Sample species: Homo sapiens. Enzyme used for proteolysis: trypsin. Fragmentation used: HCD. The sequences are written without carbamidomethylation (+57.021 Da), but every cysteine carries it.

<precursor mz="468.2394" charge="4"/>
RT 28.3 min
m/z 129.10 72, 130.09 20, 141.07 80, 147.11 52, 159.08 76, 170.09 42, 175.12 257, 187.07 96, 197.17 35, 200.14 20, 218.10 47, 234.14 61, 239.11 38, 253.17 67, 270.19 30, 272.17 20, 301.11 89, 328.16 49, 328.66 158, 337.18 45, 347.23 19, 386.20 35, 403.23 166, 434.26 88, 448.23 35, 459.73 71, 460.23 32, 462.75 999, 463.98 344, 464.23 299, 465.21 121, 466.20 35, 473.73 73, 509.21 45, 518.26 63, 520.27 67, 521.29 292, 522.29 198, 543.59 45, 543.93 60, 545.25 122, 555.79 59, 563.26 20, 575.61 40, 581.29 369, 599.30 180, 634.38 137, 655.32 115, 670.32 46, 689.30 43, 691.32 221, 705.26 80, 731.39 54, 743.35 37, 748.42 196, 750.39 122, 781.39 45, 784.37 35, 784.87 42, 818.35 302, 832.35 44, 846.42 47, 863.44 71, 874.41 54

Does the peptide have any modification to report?
None to report.

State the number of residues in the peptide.
15 residues.

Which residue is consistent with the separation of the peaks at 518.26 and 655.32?
Gap of 137.06 observed, consistent with residue mass 137.06 for histidine (H).

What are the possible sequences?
{"KLRCDSADLRHDIDR": "almost certain, 99%"}

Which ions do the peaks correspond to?
y7++ = 462.75 | y14+++ = 581.29 | parent-NH3++++ = 463.98 | parent-NH3++++ M+1 = 464.23 | y1+ = 175.12 | y10++ = 599.30 | y3+ = 403.23 | b5-NH3++ = 328.66 | internal-LRCD = 545.25 | b8-NH3++ = 465.21 | y5+ = 655.32 | internal-AD = 187.07 | internal-SA-H2O = 141.07 | internal-SA = 159.08 | b8++ = 473.73 | y8++ = 520.27 | y4+ = 518.26 | y13+++ M+1 = 543.93 | y9++ = 555.79 | y5++ = 328.16 | b5++ = 337.18 | y13+++ = 543.59 | b6-NH3+ = 743.35 | y3-NH3+ = 386.20 | internal-LR = 270.19

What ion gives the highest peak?
m/z: 462.75 | Ion: y7++ | Description: the last 7 residues (LRHDIDR), charge 2+

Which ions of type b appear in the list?
b5 and b8.

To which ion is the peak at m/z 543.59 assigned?
The annotation at m/z 543.59 is y13+++, which stands for the last 13 residues (RCDSADLRHDIDR), charge 3+.